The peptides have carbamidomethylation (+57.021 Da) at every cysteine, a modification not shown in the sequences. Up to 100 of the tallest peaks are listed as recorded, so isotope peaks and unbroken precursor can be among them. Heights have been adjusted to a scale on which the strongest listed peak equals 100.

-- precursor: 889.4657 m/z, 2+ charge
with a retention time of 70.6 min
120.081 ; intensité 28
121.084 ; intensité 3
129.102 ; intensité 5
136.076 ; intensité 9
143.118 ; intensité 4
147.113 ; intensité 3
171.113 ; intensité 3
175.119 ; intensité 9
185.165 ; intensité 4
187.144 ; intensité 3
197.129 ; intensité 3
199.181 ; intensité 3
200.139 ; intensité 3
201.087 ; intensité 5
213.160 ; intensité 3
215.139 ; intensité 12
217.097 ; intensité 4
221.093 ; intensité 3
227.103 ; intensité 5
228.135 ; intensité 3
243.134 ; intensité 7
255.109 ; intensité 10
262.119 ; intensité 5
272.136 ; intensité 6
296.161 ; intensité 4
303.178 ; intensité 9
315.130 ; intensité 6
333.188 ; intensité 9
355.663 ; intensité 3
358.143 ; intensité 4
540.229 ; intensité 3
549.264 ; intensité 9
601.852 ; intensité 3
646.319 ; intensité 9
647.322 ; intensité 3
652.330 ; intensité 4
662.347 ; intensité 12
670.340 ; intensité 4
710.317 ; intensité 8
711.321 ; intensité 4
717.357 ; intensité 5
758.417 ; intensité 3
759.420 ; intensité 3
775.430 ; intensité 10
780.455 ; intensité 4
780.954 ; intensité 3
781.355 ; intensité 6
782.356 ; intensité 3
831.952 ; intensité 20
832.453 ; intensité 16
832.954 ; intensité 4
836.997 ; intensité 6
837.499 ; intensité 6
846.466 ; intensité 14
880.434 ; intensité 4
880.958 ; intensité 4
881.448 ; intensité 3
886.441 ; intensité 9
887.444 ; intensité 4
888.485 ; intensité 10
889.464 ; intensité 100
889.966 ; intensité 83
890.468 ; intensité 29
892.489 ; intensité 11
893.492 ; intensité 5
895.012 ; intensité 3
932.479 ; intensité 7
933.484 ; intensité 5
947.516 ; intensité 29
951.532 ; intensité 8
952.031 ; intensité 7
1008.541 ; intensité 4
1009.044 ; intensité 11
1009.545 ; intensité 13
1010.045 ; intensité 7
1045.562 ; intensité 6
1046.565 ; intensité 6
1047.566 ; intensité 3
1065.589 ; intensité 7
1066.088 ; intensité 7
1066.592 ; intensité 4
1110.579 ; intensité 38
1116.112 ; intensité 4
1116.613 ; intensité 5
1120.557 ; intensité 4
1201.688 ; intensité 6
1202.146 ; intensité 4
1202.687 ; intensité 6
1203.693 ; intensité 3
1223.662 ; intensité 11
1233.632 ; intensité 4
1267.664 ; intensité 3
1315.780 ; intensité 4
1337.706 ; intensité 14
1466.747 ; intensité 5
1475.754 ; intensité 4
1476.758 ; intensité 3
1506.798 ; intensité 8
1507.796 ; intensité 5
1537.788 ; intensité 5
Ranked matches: {"DRPAAFLDSFLIEQR": "99%"}
Modified residues: none
Order not shown by the fragments: P3-A5, F6-D8, S9-L11, I12-E13
Marked peaks: 175.119 [y1 +R] | 303.178 [y2 +Q] | 892.489 [y7] | 1267.664 [y10 +FLD] | 1506.798 [y13 +PAA] | 831.952 [y14++ +R] | 272.136 [b2 +DR] | 886.441 [b8] | 1233.632 [b11 +SFL] | 1475.754 [b13 +IE] | 255.109 [b2-NH3] | 880.958 [p-NH3++] | 889.464 [p++] | 120.081 [immonium F] | 121.084 [immonium F 13C] | 832.453 [y14++ 13C] | 832.954 [y14++ 13C2] | 887.444 [b8 13C] | 889.966 [p++ 13C] | 890.468 [p++ 13C2] | 893.492 [y7 13C] | 1476.758 [b13 13C] | 1507.796 [y13 13C]

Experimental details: Peptides were produced with trypsin as the protease. The fragmentation method was HCD, and the measurements were made on Orbitrap Exploris 480.